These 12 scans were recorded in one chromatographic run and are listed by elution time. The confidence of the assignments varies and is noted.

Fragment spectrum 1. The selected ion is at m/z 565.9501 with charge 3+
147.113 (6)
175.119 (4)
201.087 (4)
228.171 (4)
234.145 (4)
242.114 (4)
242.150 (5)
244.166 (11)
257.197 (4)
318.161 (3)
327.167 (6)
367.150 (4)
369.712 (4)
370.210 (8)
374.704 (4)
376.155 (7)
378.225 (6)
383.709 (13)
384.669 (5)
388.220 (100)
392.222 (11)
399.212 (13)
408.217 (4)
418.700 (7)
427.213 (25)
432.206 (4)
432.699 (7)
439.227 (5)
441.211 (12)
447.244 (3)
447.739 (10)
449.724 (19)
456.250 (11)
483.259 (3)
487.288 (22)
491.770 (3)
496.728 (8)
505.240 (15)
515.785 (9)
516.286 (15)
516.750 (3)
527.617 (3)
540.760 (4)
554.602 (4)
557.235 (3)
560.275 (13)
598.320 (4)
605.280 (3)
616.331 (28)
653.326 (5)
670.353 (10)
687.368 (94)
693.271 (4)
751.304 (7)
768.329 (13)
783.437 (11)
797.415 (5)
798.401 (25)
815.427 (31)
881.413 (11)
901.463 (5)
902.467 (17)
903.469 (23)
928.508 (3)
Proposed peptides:
1. KKS(ph)ETNLQAEVPGSK - fairly confident
2. KKSET(ph)NLQAEVPGSK - doubtful
These differ only in where the modification sits.
What each peak is under the best match: 147.11 -> y1, 234.15 -> y2, 388.22 -> y4, 487.29 -> y5, 616.33 -> y6, 687.37 -> y7, 815.43 -> y8, 408.22 -> y8++, 928.51 -> y9, 257.20 -> b2, 768.33 -> b6, 384.67 -> b6++, 881.41 -> b7, 441.21 -> b7++, 505.24 -> b8++, 540.76 -> b9++, 605.28 -> b10++, 370.21 -> y4-H2O, 598.32 -> y6-H2O, 797.42 -> y8-H2O, 798.40 -> y8-NH3, 399.21 -> y8-H2O++, 670.35 -> b6-H3PO4, 751.30 -> b6-NH3, 376.16 -> b6-NH3++, 783.44 -> b7-H3PO4, 392.22 -> b7-H3PO4++, 432.21 -> b7-H2O++, 432.70 -> b7-NH3++, 456.25 -> b8-H3PO4++, 496.73 -> b8-NH3++, 491.77 -> b9-H3PO4++, 560.28 -> prec-NH3+++, 201.09 -> AE internal, 242.11 -> PGS internal, 242.15 -> LQ internal

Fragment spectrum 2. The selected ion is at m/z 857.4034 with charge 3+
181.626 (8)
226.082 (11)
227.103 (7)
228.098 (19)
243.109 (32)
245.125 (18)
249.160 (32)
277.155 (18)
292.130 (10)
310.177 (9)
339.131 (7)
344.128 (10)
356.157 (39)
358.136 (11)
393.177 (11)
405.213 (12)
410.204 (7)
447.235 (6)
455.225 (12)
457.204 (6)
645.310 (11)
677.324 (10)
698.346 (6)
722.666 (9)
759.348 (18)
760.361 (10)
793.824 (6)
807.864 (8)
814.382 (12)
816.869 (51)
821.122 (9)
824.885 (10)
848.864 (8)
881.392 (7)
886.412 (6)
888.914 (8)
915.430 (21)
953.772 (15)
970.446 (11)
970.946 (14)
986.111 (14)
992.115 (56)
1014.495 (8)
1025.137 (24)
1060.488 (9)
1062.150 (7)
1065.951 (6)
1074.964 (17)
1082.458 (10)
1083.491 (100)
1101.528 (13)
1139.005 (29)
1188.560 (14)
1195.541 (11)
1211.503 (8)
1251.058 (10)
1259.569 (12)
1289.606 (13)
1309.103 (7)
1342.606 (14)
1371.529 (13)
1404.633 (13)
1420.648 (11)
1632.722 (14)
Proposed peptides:
1. LYQPEYQEVS(fo)TEEQREEISGK - doubtful
2. LYQPEYQEVSTEEQREEIS(fo)GK - doubtful
3. LYQPEYQEVST(fo)EEQREEISGK - doubtful
These differ only in where the modification sits.
What each peak is under the best match: 1420.65 -> y12, 760.36 -> y13++, 824.89 -> y14++, 888.91 -> y15++, 970.45 -> y16++, 1083.49 -> y18++, 722.67 -> y18+++, 277.16 -> b2, 405.21 -> b3, 645.31 -> y6-NH3, 1139.01 -> y19-NH3++, 1074.96 -> b17-H2O++, 249.16 -> a2, 970.95 -> y16++ 13C

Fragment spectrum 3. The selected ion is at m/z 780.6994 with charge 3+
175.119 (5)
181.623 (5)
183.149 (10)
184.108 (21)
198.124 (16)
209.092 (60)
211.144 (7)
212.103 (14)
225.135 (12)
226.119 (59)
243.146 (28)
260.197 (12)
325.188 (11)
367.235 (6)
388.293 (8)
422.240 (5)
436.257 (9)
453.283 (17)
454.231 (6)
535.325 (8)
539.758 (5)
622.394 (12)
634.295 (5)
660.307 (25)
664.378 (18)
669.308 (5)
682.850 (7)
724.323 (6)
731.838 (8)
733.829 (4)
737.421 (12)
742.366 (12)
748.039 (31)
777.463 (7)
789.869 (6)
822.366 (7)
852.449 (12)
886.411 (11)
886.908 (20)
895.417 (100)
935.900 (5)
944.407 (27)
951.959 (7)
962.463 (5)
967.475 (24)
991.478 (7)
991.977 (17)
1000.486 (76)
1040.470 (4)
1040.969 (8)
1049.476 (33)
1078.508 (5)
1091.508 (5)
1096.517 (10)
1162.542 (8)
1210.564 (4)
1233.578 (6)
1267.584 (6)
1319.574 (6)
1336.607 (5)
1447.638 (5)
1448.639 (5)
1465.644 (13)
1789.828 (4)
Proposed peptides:
1. NKPLPNIES(ph)GNEDDDSFKIK - confident
What each peak is: 260.20 -> y2, 388.29 -> y3, 622.39 -> y5, 737.42 -> y6, 852.45 -> y7, 967.48 -> y8, 1096.52 -> y9, 1210.56 -> y10, 1267.58 -> y11, 634.30 -> y11++, 944.41 -> y16++, 1049.48 -> y18++, 243.15 -> b2, 453.28 -> b4, 664.38 -> b6, 777.46 -> b7, 1078.51 -> y9-H2O, 539.76 -> y9-H2O++, 1336.61 -> y12-H3PO4, 1465.64 -> y13-H3PO4, 789.87 -> y14-H3PO4++, 1789.83 -> y16-H3PO4, 895.42 -> y16-H3PO4++, 935.90 -> y16-NH3++, 951.96 -> y17-H3PO4++, 1000.49 -> y18-H3PO4++, 1040.47 -> y18-H2O++, 1040.97 -> y18-NH3++, 225.14 -> b2-H2O, 226.12 -> b2-NH3, 436.26 -> b4-NH3, 748.04 -> prec-H3PO4+++, 183.15 -> PL-CO internal, 184.11 -> PN-CO internal, 211.14 -> PL internal, 212.10 -> PN internal, 325.19 -> LPN internal, 422.24 -> PLPN internal, 454.23 -> PNIE internal, 535.33 -> PLPNI internal

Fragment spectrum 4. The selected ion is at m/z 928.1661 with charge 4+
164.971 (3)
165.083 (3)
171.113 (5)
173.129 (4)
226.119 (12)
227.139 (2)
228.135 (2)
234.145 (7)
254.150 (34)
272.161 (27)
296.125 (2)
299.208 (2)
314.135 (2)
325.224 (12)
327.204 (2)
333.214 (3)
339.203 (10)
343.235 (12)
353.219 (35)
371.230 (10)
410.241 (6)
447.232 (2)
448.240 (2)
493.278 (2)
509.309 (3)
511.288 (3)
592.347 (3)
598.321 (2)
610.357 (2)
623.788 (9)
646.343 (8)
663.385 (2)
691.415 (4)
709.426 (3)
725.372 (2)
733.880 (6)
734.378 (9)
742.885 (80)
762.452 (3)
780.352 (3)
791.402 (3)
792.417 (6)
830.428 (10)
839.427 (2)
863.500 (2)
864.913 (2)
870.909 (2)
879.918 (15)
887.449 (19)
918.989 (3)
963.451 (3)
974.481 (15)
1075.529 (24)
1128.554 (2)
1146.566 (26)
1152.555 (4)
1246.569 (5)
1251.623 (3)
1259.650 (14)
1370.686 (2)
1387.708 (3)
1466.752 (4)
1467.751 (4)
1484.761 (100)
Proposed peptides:
1. SSSFGRPDGTQEASEVESEVAPSEPGEGDGSTVNASR - tentative
What each peak is: 447.23 -> y4, 734.38 -> y7, 791.40 -> y8, 963.45 -> y10, 1246.57 -> y13, 623.79 -> y13++, 780.35 -> y16++

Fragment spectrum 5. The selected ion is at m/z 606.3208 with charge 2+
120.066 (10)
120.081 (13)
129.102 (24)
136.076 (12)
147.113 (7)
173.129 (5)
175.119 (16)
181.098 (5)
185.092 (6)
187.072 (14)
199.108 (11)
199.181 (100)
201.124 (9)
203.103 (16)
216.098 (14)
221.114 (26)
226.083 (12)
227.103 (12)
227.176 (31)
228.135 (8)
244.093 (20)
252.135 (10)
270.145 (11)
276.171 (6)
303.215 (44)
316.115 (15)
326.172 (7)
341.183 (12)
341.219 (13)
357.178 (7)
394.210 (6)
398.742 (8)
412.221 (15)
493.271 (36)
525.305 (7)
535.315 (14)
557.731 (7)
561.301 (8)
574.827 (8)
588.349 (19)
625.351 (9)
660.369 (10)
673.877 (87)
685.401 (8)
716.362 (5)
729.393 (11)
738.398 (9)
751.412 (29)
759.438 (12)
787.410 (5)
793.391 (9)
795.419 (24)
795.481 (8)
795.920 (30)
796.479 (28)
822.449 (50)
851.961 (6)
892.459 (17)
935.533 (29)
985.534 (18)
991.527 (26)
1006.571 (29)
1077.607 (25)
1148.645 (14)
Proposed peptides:
1. FKGPFTDVVTT - fairly confident
What each peak is: 120.07 -> y1, 221.11 -> y2, 276.17 -> b2, 793.39 -> b7, 892.46 -> b8, 991.53 -> b9, 203.10 -> y2-H2O, 120.08 -> immonium F

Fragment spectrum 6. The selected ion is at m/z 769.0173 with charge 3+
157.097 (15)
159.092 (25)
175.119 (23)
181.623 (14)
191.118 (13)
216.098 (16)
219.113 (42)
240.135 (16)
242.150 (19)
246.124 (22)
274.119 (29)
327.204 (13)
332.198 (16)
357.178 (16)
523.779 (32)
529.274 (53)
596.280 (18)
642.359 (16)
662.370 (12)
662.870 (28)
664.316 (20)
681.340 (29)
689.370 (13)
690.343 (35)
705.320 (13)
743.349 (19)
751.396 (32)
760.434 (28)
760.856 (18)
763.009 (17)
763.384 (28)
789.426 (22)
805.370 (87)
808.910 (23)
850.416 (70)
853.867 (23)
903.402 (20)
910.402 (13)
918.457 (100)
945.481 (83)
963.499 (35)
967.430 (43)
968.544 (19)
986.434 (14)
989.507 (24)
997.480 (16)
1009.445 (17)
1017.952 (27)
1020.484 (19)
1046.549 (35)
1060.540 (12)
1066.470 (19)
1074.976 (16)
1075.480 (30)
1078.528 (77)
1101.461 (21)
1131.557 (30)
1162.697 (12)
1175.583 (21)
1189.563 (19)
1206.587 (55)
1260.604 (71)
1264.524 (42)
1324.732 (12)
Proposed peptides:
1. GVNTGAVGSYIYDKDPEGTVQP and a calcium ion in place of two protons (+37.947 Da), position not fixed by the fragments - tentative
What each peak is: 853.87 -> y15++, 903.40 -> y16++, 967.43 -> y18++, 1017.95 -> y19++, 1074.98 -> y20++, 157.10 -> b2, 1009.45 -> y19-NH3++, 1066.47 -> y20-NH3++, 763.01 -> prec-H2O+++, 1075.48 -> y20++ 13C

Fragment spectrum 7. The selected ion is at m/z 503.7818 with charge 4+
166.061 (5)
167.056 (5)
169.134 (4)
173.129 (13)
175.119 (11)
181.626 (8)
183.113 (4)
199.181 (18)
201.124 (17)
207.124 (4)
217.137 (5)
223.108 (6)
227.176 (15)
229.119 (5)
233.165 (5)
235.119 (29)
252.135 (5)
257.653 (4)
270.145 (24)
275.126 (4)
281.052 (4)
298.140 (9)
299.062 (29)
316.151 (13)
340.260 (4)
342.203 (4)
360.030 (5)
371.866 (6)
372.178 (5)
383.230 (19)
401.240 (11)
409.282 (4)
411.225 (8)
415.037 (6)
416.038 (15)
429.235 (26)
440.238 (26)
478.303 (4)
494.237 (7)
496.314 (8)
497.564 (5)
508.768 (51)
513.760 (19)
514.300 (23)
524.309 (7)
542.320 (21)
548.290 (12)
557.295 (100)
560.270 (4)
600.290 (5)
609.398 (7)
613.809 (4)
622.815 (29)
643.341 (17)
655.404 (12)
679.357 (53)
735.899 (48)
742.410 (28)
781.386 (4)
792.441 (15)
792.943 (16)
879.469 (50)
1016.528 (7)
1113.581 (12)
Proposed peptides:
1. LSS(fo)LIILMPHHVEPLER - leaning
2. LS(fo)SLIILMPHHVEPLER - doubtful
These differ only in where the modification sits.
What each peak is under the best match: 175.12 -> y1, 514.30 -> y4, 257.65 -> y4++, 643.34 -> y5, 742.41 -> y6, 879.47 -> y7, 440.24 -> y7++, 1016.53 -> y8, 508.77 -> y8++, 1113.58 -> y9, 557.30 -> y9++, 371.87 -> y9+++, 622.82 -> y10++, 679.36 -> y11++, 735.90 -> y12++, 792.44 -> y13++, 201.12 -> b2, 316.15 -> b3, 429.24 -> b4, 542.32 -> b5, 655.40 -> b6, 548.29 -> y9-H2O++, 613.81 -> y10-H2O++, 183.11 -> b2-H2O, 298.14 -> b3-H2O, 411.23 -> b4-H2O, 524.31 -> b5-H2O, 173.13 -> a2, 401.24 -> a4, 199.18 -> LI-CO internal, 207.12 -> PH-CO internal, 227.18 -> LI internal, 229.12 -> S(fo)L internal, 235.12 -> PH internal, 275.13 -> HH internal, 340.26 -> LII internal, 342.20 -> S(fo)LI internal, 372.18 -> PHH internal, 600.29 -> PHHVE internal, 792.94 -> y13++ 13C

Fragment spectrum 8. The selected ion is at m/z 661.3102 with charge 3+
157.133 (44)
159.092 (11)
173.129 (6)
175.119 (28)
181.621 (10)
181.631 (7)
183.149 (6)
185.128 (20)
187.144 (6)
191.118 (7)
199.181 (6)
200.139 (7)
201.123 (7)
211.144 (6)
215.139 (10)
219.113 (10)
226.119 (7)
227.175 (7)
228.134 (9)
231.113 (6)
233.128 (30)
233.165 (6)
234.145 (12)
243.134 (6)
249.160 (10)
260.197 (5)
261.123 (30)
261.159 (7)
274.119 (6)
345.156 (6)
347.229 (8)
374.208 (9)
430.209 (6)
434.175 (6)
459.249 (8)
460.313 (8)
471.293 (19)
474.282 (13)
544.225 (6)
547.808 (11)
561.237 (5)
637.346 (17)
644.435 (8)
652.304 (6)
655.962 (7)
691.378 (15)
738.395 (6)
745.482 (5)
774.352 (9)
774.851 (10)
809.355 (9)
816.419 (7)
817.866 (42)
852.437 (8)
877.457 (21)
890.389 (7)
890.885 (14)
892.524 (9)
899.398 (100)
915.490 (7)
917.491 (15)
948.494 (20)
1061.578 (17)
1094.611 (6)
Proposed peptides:
1. ALYSNMLGEENTYLWR with a sodium ion in place of a proton (+21.982 Da) (unlocalised) - fairly confident
What each peak is: 175.12 -> y1, 474.28 -> y3, 637.35 -> y4, 738.40 -> y5, 852.44 -> y6, 774.35 -> y12++, 817.87 -> y13++, 899.40 -> y14++, 185.13 -> b2, 809.36 -> y13-NH3++, 890.39 -> y14-H2O++, 890.89 -> y14-NH3++, 157.13 -> a2, 159.09 -> immonium W, 774.85 -> y12++ 13C

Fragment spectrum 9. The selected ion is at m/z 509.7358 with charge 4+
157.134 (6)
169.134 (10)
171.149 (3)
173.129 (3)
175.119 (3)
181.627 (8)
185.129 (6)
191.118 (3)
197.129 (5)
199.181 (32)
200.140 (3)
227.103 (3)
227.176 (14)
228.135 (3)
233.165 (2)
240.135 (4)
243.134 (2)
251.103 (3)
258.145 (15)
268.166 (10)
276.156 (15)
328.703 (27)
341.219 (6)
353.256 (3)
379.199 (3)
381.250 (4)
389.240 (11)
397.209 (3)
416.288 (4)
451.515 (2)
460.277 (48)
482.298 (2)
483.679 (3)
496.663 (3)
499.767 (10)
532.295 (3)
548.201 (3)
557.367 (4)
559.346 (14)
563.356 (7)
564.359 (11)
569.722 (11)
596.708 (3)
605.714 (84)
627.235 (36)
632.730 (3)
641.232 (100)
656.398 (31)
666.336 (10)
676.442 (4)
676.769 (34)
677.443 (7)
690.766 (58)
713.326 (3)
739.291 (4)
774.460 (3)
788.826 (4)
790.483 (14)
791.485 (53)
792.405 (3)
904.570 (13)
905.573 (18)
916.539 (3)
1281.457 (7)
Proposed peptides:
1. FAPYFGMNEDAVPVAIEK plus a calcium ion in place of two protons (+37.947 Da), site not determined - tentative
What each peak is: 276.16 -> y2, 389.24 -> y3, 460.28 -> y4, 559.35 -> y5, 656.40 -> y6, 328.70 -> y6++, 1281.46 -> b11, 258.15 -> y2-H2O, 191.12 -> a2, 268.17 -> AVP internal, 381.25 -> PVAI internal

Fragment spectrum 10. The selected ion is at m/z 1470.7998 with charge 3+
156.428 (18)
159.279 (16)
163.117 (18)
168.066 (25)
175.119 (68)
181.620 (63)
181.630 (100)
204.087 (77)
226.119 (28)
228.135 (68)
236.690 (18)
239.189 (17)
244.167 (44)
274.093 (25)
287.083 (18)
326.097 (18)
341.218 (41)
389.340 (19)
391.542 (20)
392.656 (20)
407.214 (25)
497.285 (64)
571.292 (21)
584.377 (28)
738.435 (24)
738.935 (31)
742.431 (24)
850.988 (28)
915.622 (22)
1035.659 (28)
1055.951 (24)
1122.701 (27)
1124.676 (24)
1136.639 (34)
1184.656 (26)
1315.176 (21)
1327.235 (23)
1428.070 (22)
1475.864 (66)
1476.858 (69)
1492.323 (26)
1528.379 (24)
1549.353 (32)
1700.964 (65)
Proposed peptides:
1. VQLFVDDQLQQIESLREPPPTFQPQPQQSPQLLLGGLPK with an M+1 precursor - fairly confident
What each peak is: 244.17 -> y2, 584.38 -> y6, 1035.66 -> y10, 1122.70 -> y11, 1475.86 -> y14, 738.44 -> y14++, 1700.96 -> y16, 850.99 -> y16++, 1184.66 -> y22++, 1327.24 -> y24++, 228.14 -> b2, 341.22 -> b3, 571.29 -> PPTFQ internal, 738.94 -> y14++ 13C, 1476.86 -> y14 13C

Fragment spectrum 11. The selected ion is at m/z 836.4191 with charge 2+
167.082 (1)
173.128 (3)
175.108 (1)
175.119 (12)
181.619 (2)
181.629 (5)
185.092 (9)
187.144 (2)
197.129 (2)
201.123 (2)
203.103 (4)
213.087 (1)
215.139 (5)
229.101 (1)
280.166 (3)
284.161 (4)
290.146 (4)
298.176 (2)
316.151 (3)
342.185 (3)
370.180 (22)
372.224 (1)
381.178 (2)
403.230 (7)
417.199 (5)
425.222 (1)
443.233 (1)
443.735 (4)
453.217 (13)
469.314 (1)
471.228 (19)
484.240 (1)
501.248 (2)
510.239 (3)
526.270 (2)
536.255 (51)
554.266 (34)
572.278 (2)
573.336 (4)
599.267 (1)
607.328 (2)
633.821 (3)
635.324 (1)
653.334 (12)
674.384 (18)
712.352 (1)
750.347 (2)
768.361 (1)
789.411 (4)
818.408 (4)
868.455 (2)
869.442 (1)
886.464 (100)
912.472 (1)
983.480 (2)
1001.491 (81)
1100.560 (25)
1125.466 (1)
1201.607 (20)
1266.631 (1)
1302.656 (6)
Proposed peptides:
1. C(pyrocam)ILTTVDPDTGIIDR - leaning
What each peak is: 175.12 -> y1, 290.15 -> y2, 403.23 -> y3, 573.34 -> y5, 674.38 -> y6, 789.41 -> y7, 886.46 -> y8, 443.74 -> y8++, 1001.49 -> y9, 501.25 -> y9++, 1100.56 -> y10, 1201.61 -> y11, 1302.66 -> y12, 370.18 -> b3, 471.23 -> b4, 572.28 -> b5, 868.46 -> y8-H2O, 869.44 -> y8-NH3, 983.48 -> y9-H2O, 453.22 -> b4-H2O, 554.27 -> b5-H2O, 653.33 -> b6-H2O, 768.36 -> b7-H2O, 229.10 -> a2, 342.19 -> a3, 443.23 -> a4, 173.13 -> TV-CO internal, 175.11 -> TT-CO internal, 185.09 -> DP-CO internal, 187.14 -> LT-CO internal, 197.13 -> LT-H2O internal, 201.12 -> TV internal, 203.10 -> TT internal, 213.09 -> DP internal, 215.14 -> LT internal, 316.15 -> TVD internal, 417.20 -> TTVD internal, 484.24 -> PDTGI internal

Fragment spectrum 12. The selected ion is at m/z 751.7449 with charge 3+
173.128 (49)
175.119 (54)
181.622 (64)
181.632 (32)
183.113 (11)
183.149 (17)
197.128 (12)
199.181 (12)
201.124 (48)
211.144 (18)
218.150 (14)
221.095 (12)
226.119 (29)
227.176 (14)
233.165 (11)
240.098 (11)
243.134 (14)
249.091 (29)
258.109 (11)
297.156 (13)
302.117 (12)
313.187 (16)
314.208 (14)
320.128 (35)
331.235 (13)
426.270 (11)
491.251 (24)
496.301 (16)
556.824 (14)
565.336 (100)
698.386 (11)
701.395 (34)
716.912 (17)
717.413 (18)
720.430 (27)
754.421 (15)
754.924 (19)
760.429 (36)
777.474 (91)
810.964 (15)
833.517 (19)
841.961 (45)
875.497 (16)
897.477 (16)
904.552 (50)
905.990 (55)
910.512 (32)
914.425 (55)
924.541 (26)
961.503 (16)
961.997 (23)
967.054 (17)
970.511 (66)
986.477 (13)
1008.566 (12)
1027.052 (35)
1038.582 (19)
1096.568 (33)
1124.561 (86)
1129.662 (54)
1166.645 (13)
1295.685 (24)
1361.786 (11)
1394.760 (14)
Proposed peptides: unidentified

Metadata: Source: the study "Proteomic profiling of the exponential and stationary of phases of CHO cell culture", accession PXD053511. The sample was sourced from Cricetulus griseus. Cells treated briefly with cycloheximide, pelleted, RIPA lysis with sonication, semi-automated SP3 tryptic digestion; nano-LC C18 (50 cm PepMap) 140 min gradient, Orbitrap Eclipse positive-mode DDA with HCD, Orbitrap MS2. Sample details: strain: CHO-K1GS (non-antibody producing); material: cell pellet; medium: CD FortiCHO with 4 mM L-glutamine; treatment: cycloheximide before harvest; dose: 100 µg/ml for 5 min; time: 96 h (exponential phase). The protein sample was treated with trypsin for digestion. The measurements used Orbitrap Eclipse as the mass spectrometer and HCD for fragmentation.